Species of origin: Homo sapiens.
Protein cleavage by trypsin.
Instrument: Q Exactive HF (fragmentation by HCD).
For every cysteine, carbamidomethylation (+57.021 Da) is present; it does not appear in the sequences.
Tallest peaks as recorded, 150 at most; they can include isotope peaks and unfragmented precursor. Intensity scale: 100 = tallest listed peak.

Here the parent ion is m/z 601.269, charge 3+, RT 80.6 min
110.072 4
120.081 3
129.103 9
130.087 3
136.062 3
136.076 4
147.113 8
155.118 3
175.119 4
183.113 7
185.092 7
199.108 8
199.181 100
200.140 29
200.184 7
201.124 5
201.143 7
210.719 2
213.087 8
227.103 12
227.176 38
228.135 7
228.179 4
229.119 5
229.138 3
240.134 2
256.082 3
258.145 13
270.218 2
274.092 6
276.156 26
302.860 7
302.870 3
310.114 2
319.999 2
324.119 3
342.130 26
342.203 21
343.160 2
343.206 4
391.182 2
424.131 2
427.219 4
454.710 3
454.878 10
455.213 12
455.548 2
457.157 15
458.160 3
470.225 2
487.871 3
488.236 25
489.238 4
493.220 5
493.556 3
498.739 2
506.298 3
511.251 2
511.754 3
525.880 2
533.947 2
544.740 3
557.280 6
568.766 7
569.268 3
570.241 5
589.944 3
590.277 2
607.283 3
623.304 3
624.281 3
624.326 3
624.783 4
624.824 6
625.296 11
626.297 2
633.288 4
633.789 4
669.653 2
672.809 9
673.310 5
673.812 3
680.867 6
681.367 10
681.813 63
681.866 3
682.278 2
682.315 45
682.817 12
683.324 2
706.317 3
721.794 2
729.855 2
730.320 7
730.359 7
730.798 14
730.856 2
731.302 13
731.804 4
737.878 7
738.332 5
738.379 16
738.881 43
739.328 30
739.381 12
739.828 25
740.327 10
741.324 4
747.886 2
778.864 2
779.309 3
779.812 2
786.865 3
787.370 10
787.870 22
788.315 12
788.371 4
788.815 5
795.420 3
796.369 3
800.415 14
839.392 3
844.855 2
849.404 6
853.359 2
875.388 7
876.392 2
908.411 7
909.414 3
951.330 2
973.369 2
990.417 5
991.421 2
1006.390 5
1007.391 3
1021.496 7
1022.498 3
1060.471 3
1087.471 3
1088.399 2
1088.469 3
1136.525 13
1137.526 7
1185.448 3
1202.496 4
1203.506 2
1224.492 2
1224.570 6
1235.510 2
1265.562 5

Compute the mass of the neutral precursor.
Result 1800.785 Da; calc: (m/z − 1.00728) × 3.

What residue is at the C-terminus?
Lysine [K].

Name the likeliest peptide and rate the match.
LLDPEDIS[+79.9663]VDHPDEK - 99%

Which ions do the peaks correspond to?
Imm-H = 110.072, y1-18 = 129.103, y1-17 = 130.087, y1 = 147.113, internal DP-28 = 185.092, internal PE-28 = 199.108, a2 = 199.181, a2 isotope = 200.184, internal LD-28 = 201.124, internal DP = 213.087, internal PE = 227.103, b2 = 227.176, b2 isotope = 228.179, internal LD = 229.119, y2-18 = 258.145, y2 = 276.156, internal DPE-18 = 324.119, internal DPE = 342.130, b3 = 342.203, b3 isotope = 343.206, y3 = 391.182, y8-98(2+) = 454.710, internal LDPE = 455.213, internal DPED = 457.157, internal DPED isotope = 458.160, y4-18 = 470.225, y4 = 488.236, y4 isotope = 489.238, y9-98(2+) = 511.251, y13(3+) = 525.880, y10-98(2+) = 568.766, y10-98(2+) isotope = 569.268, y5-18 = 607.283, y5 = 625.296, y5 isotope = 626.297, y11-98(2+) = 633.288, y11-98(2+) isotope = 633.789, y12-98(2+) = 681.813, y11(2+) = 682.278, y12-98(2+) isotope = 682.315, y12-98(2+) 2nd isotope = 682.817, y12-98(2+) 3rd isotope = 683.324, b12(2+) = 706.317, y12-18(2+) = 721.794, y12(2+) = 730.798, y12(2+) isotope = 731.302, y12(2+) 2nd isotope = 731.804, y13-98(2+) = 739.328, y13-98(2+) isotope = 739.828, y13-98(2+) 2nd isotope = 740.327, y13-18(2+) = 779.309, y13-18(2+) isotope = 779.812, y13(2+) = 788.315, y13(2+) isotope = 788.815, y7 = 839.392, y14(2+) = 844.855, y8-98 = 908.411, y8-98 isotope = 909.414, y8 = 1006.390, y8 isotope = 1007.391, y9-98 = 1021.496, y9-98 isotope = 1022.498, y10-98 = 1136.525, y10-98 isotope = 1137.526, y11-98 = 1265.562